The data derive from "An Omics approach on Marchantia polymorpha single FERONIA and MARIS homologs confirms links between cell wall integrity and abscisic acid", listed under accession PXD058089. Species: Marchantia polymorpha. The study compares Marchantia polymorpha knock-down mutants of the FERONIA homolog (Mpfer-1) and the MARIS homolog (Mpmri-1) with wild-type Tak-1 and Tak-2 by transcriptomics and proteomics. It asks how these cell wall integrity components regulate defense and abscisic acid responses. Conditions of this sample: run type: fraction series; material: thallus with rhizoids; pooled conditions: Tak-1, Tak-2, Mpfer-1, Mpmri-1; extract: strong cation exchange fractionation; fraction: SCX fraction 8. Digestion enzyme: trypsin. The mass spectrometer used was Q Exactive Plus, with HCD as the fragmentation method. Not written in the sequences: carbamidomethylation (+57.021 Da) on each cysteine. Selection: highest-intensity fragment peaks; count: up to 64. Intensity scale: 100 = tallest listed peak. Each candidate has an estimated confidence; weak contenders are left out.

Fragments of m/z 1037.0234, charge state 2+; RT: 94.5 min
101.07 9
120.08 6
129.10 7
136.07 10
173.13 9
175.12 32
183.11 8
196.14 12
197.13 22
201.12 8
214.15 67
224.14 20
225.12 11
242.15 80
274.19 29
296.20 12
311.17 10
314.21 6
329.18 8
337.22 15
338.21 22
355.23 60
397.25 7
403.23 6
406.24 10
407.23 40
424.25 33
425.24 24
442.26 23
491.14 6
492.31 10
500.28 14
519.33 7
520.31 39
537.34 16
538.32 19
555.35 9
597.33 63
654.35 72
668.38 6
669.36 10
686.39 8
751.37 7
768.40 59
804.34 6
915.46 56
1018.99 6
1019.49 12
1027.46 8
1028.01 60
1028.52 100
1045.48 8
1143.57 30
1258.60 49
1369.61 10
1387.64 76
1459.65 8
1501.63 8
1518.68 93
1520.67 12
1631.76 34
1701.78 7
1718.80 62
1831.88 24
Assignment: QLLSLMEDDLFNGPPEVR (confident)
Mods: none | Molecular formula: C91H145N23O30S | Explained intensity: 78% | Cleavages seen: 16 of 17 | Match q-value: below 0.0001 | Measured neutral mass: 2072.032 Da | Order not shown by the fragments: Q1-L2
Assigned peaks:
| m/z | ion |
|---|---|
| 1518.68 | y13 |
| 242.15 | b2 |
| 1387.64 | y12 |
| 654.35 | y6 |
| 214.15 | a2 |
| 597.33 | y5 |
| 1718.80 | y15 |
| 355.23 | b3 |
| 1028.01 | p-18^2 |
| 768.40 | y7 |
| 915.46 | y8 |
| 1258.60 | y11 |
| 1631.76 | y14 |
| 424.25 | b4-18 |
| 175.12 | y1 |
| 1143.57 | y10 |
| 274.19 | y2 |
| 1831.88 | y16 |
| 425.24 | b4-17 |
| 442.26 | b4 |
| 338.21 | b3-17 |
| 224.14 | b2-18 |
| 538.32 | b5-17 |
| 537.34 | b5-18 |
| 337.22 | b3-18 |
| 500.28 | y4 |
| 296.20 | int. LLS-18 |
| 225.12 | b2-17 |
| 669.36 | b6-17 |
| 173.13 | int. LS-28 |
| 101.07 | a1 |
| 555.35 | b5 |
| 201.12 | int. LS |
| 183.11 | int. LS-18 |
| 686.39 | b6 |
| 1045.48 | b9 |
| 751.37 | y7-17 |
| 1701.78 | y15-17 |
| 491.14 | int. MEDD |
| 668.38 | b6-18 |
| 120.08 | imm F |
| 403.23 | y3 |
| 314.21 | int. LLS |